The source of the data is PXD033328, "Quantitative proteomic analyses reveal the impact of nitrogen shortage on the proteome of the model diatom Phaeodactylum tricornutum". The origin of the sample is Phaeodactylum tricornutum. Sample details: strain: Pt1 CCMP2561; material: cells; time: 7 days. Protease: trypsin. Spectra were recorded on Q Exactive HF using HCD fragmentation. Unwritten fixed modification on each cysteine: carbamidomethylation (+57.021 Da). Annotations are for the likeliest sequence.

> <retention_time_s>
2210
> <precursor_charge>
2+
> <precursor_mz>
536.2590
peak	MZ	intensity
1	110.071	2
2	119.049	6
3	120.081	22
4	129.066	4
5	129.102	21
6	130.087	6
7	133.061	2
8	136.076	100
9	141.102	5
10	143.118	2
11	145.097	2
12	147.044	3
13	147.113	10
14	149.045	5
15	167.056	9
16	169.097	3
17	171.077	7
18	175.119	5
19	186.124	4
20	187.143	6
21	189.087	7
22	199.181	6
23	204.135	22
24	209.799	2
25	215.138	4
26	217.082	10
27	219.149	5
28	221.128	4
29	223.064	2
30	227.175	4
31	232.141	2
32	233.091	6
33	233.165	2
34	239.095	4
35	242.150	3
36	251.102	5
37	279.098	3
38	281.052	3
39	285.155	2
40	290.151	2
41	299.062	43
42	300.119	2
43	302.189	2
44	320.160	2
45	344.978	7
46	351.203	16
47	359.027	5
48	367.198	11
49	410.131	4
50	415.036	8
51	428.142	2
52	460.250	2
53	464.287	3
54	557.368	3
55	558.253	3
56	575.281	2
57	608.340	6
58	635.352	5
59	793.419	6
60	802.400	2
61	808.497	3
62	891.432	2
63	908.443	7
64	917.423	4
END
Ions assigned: 147.113: y1; 204.135: y2; 351.203: y3; 464.287: y4; 635.352: y6; 793.419: y8; 908.443: y9; 279.098: b2; 129.102: y1-H2O; 130.087: y1-NH3; 186.124: y2-H2O; 251.102: a2; 285.155: GNI internal; 120.081: imm(F); 136.076: imm(Y)
Ranked matches:
1. YDGTGNIFGK | secure
Precursor error: +0.2 ppm; Explained intensity: 50%; Protein match: Uncharacterized protein (PTTT1_LOCUS38494, A0A8J9X6N9); Protein positions: 110-119; Precursor neutral mass: 1070.503 Da